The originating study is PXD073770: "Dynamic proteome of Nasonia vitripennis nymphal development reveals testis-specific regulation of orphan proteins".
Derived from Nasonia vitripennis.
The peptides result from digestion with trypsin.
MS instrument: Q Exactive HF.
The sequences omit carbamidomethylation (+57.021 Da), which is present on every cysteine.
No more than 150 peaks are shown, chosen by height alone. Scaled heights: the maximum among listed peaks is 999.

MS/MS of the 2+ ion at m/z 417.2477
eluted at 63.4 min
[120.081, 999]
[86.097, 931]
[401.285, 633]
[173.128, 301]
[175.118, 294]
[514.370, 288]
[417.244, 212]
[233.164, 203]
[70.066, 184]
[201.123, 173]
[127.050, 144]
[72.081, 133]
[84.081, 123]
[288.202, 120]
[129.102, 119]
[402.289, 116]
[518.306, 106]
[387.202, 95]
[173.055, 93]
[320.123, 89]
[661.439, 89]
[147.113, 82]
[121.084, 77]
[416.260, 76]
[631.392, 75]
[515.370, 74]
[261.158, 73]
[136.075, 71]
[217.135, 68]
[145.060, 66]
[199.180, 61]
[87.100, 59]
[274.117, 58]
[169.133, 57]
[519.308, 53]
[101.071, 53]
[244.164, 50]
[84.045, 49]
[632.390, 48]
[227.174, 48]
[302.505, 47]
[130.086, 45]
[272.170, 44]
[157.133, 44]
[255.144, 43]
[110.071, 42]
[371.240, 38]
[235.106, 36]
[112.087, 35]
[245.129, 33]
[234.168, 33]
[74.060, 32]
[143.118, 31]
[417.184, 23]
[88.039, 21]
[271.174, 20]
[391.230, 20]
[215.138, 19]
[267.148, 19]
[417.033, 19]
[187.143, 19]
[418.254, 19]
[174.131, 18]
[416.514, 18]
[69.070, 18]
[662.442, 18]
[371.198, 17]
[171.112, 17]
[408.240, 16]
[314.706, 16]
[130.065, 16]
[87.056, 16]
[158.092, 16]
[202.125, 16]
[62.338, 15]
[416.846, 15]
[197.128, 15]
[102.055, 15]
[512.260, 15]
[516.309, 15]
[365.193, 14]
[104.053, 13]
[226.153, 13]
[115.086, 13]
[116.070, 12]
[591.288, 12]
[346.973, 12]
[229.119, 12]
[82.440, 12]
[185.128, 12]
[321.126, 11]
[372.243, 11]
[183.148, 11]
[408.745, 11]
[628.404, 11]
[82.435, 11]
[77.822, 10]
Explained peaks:
* 175.118 = y1
* 288.202 = y2
* 401.285 = y3
* 514.370 = y4
* 661.439 = y5
* 173.055 = b2
* 320.123 = b3
* 158.092 = y1-NH3
* 271.174 = y2-NH3
* 145.060 = a2
* 408.240 = precursor-H2O++
* 417.244 = precursor++
* 199.180 = internal IL-CO
* 227.174 = internal IL
* 233.164 = internal FI-CO
* 261.158 = internal FI
* 86.097 = imm(L/I)
* 88.039 = imm(D)
* 112.087 = imm(R-NH3)
* 120.081 = imm(F)
* 87.100 = imm(L/I) isotope
* 121.084 = imm(F) isotope
* 234.168 = internal FI-CO isotope
* 321.126 = b3 isotope
* 402.289 = y3 isotope
* 408.745 = precursor-H2O++ isotope
* 515.370 = y4 isotope
* 662.442 = y5 isotope
Candidate peptides: {"GDFILIR": "99%"}
Mods: none
Monoisotopic mass: 832.4807 Da
Precursor mass error: +0.2 ppm
Matched intensity: 60%
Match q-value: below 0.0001
Protein: Translation initiation factor eIF2B subunit epsilon (100124261, A0A7M7GI76)